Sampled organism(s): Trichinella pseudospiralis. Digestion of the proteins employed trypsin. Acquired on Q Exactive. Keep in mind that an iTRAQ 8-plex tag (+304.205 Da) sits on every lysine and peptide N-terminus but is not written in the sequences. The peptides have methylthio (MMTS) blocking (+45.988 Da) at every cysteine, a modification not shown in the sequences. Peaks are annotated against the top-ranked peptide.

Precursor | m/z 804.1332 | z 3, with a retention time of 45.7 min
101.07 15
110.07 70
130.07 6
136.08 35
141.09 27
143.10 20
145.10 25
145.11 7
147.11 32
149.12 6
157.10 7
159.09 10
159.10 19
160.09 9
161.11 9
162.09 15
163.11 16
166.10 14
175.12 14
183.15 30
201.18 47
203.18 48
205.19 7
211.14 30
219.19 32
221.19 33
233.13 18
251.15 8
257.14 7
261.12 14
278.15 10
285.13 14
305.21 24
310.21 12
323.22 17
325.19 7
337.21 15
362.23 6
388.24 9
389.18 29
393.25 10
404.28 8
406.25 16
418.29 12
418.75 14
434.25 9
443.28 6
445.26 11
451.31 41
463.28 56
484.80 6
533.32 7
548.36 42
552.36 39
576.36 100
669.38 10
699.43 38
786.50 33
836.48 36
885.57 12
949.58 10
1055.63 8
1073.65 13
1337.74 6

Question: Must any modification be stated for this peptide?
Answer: No modifications to list.

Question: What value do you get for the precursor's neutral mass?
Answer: Result 2409.378 Da; calc: (m/z − 1.00728) × 3.

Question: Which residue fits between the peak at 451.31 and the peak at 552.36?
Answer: That is a gap of 101.05, so it matches threonine (T) (residue mass 101.05).

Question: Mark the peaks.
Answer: 451.31 is y1 +K; 552.36 is y2 +T; 699.43 is y3 +F; 836.48 is y4 +H; 418.75 is y4 2+; 949.58 is y5 +I; 1337.74 is y8 +PYQ; 669.38 is y8 2+; 406.25 is b1 +T; 463.28 is b2 +G; 576.36 is b3 +I; 786.50 is b5 +PI; 885.57 is b6 +V; 1073.65 is b8 +TS; 445.26 is b2-H2O; 1055.63 is b8-H2O; 548.36 is a3; 183.15 is int. IP-CO; 211.14 is int. IP; 233.13 is int. PY-CO; 251.15 is int. IH; 257.14 is int. HF-CO; 261.12 is int. PY; 285.13 is int. HF; 310.21 is int. PIV; 389.18 is int. PYQ; 101.07 is immonium Q; 110.07 is immonium H; 136.08 is immonium Y

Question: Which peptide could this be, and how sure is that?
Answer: TGIPIVTSPYQIHFTK, probability 0.99

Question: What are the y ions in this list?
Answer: y1, y2, y3, y4, y5 and y8.

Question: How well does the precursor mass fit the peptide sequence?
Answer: Referenced to the computed m/z of 804.1367, the error is -4.3 ppm.

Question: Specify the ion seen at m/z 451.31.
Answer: For m/z 451.31, the assignment is y1: the last residue (K), charge 1+.